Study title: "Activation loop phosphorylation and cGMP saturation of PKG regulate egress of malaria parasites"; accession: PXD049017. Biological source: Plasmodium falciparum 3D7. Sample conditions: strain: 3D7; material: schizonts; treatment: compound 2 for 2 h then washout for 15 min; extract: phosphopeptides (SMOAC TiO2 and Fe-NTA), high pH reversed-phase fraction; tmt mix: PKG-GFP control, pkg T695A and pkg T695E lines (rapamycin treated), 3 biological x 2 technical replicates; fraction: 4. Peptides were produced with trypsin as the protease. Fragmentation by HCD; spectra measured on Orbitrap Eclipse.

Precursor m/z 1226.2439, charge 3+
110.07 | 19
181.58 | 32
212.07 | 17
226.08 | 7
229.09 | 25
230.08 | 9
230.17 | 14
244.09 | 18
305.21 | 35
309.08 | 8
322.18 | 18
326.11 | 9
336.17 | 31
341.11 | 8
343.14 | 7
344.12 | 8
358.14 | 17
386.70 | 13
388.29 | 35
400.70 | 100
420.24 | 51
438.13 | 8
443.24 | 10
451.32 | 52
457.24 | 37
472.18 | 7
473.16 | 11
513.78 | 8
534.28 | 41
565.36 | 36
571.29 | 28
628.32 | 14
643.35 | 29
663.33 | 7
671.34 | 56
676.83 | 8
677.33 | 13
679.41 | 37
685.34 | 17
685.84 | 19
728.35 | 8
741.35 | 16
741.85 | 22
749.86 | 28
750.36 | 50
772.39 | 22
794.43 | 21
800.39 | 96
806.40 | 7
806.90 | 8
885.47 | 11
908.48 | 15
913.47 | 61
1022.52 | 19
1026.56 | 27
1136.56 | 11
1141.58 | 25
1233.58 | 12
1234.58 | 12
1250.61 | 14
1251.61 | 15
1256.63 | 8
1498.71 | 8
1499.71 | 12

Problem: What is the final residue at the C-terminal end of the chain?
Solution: It is lysine (K).

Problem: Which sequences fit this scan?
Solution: [TMTpro]-DNHEILDNNEIMNNNENVNNNNDNNK[TMTpro]
Chance of being right: 99%
Competing matches: none found

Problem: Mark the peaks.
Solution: 451.32: y1, 565.36: y2, 679.41: y3, 794.43: y4, 908.48: y5, 1022.52: y6, 1136.56: y7, 1250.61: y8, 420.24: b1, 534.28: b2, 671.34: b3, 336.17: b3 2+, 800.39: b4, 400.70: b4 2+, 913.47: b5, 457.24: b5 2+, 1026.56: b6, 513.78: b6 2+, 1141.58: b7, 571.29: b7 2+, 628.32: b8 2+, 685.34: b9 2+, 1498.71: b10, 749.86: b10 2+, 806.40: b11 2+, 1233.58: y8-NH3, 676.83: b9-NH3 2+, 741.35: b10-NH3 2+, 643.35: a3, 772.39: a4, 885.47: a5, 226.08: int NE-H2O, 229.09: int NN, 230.08: int DN, 244.09: int NE, 343.14: int NNN, 344.12: int DNN, 358.14: int NNE, 472.18: int NNNE, 473.16: int DNNE, 110.07: imm. H, 305.21: tag ion, 685.84: b9 2+ 13C, 741.85: b10-NH3 2+ 13C, 750.36: b10 2+ 13C, 806.90: b11 2+ 13C, 1234.58: y8-NH3 13C, 1251.61: y8 13C, 1499.71: b10 13C

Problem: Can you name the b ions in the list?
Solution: b1, b2, b3, b4, b5, b6, b7, b8, b9, b10 and b11.